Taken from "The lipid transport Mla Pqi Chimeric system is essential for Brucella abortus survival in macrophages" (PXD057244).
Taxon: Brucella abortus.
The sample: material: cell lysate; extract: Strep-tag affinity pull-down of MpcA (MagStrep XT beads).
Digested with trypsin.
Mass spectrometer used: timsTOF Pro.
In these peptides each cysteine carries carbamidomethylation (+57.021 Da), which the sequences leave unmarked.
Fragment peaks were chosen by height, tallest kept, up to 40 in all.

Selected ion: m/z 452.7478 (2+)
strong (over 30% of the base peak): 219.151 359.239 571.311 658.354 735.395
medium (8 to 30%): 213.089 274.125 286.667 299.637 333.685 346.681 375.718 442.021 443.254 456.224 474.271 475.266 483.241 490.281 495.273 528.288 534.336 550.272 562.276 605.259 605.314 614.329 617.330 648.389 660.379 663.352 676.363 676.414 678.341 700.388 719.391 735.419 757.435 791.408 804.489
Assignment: FVSPDAIR, high
Modifications: none | Molecular formula: C41H65N11O12 | Calculated mass: 903.4814 Da | Matched intensity: 35% | Cleavages seen: 5 of 7 | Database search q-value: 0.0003 | From protein: 2-oxoadipate dioxygenase/decarboxylase (BruAb2_0326, Q579C6) | Location: 6-13 | Organism: Brucella abortus | Order not fixed by the main ion series: A6-R8
What each peak is: 658.354 is y(6), 219.151 is a(2), 571.311 is y(5), 359.239 is y(3), 474.271 is y(4), 757.435 is y(7)